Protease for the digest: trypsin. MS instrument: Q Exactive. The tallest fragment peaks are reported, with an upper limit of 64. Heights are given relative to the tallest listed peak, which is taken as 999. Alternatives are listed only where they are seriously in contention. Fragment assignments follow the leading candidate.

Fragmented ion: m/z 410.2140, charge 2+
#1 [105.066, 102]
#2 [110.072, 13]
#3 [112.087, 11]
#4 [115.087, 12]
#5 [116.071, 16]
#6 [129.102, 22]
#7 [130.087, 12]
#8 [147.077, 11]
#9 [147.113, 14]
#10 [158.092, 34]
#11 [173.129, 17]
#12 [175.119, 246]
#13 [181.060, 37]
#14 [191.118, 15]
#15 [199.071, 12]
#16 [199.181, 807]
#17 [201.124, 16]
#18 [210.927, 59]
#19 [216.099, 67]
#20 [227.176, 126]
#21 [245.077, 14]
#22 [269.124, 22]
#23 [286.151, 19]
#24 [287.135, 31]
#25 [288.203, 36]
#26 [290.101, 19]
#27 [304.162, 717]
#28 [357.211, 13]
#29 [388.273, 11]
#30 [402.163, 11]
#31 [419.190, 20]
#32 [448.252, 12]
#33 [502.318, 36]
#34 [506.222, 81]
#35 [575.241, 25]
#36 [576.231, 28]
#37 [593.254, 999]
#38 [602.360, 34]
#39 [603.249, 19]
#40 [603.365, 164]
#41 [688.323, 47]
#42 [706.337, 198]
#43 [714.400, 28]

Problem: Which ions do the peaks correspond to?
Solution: y5 at 593.254; a2 at 199.181; y2 at 304.162; y1 at 175.119; y6 at 706.337; b2 at 227.176; y4 at 506.222; y6-18 at 688.323; y1-17 at 158.092; y2-17 at 287.135; y5-17 at 576.231; y5-18 at 575.241; y3 at 419.190; y2-18 at 286.151; internal-SSD at 290.101; internal-LS-28 at 173.129; internal-LS at 201.124; internal-DE at 245.077; y3-17 at 402.163; imm. R-17 at 112.087

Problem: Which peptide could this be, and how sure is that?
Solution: LLSSDER (confidence 99%)

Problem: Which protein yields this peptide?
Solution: Coproheme decarboxylase (chdC, P39645), residues 33 to 39.

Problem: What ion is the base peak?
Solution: m/z 593.254 corresponds to y5, i.e. the last 5 residues (SSDER), charge 1+.

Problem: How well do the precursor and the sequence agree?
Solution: Error +0.1 ppm vs. calculated m/z 410.2140.

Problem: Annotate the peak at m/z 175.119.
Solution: That peak, m/z 175.119, is y1: the last residue (R), charge 1+.